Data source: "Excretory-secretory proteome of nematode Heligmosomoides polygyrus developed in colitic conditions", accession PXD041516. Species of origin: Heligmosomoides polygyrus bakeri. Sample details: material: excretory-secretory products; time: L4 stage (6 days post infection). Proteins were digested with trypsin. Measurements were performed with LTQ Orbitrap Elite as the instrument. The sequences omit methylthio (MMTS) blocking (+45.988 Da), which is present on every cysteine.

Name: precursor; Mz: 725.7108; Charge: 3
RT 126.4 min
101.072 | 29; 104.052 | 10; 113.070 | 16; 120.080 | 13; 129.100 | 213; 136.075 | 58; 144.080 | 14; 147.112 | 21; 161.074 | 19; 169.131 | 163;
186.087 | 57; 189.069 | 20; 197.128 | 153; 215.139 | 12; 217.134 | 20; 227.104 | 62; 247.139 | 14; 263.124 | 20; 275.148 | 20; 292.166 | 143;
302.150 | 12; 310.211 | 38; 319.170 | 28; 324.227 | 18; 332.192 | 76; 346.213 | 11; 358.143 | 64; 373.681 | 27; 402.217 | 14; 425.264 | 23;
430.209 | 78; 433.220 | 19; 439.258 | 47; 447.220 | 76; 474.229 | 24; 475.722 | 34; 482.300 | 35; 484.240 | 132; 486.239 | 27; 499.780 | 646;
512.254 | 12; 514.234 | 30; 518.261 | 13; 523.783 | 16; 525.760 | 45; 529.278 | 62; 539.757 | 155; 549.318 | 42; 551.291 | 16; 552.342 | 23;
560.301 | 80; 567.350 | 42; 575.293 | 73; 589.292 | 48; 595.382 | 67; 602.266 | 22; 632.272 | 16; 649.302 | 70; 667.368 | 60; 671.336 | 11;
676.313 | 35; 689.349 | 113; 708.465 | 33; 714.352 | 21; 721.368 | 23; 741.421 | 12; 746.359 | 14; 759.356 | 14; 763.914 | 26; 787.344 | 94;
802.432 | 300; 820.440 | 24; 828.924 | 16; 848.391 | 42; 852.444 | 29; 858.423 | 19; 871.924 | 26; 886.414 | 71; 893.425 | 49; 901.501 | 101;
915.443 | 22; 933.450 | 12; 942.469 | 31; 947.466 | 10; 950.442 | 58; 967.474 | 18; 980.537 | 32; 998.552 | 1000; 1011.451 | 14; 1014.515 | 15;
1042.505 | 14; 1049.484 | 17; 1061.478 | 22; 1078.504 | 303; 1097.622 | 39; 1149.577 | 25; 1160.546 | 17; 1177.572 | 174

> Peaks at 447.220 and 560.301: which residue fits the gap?
The match is leucine or isoleucine (L/I): gap 113.081, residue mass 113.084.

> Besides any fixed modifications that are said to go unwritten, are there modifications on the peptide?
No, there is none to report.

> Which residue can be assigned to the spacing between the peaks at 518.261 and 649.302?
Taking the difference yields 131.041, in agreement with methionine (M), residue mass 131.040.

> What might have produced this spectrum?
YKPEMPFGQVPVLEIDGQK 0.99

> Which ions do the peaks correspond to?
y_1 = 147.11, y_3 = 332.19, y_4 = 447.22, y_5 = 560.30, y_6 = 689.35, y_7 = 802.43, y_8 = 901.50, y_9 = 998.55, y_9++ = 499.78, y_10 = 1097.62, y_10++ = 549.32, y_14++ = 763.91, b_2 = 292.17, b_4 = 518.26, b_5 = 649.30, b_6 = 746.36, b_6++ = 373.68, b_7 = 893.43, b_8 = 950.44, b_8++ = 475.72, b_9 = 1078.50, b_9++ = 539.76, b_10 = 1177.57, b_10++ = 589.29, y_6-H2O = 671.34, y_9-H2O = 980.54, b_5-NH3 = 632.27, b_9-NH3 = 1061.48, b_10-NH3 = 1160.55, a_10 = 1149.58, int(GQ) = 186.09, int(VP) = 197.13, int(PE) = 227.10, int(PFG) = 302.15, int(PVL) = 310.21, int(PEM) = 358.14, int(PFGQ) = 430.21, int(PVLE) = 439.26, int(KPEM) = 486.24, int(PFGQV) = 529.28, int(PVLEI) = 552.34, int(PEMPF) = 602.27, int(PVLEID) = 667.37, immonium Q = 101.07, immonium M = 104.05, immonium F = 120.08, immonium Y = 136.08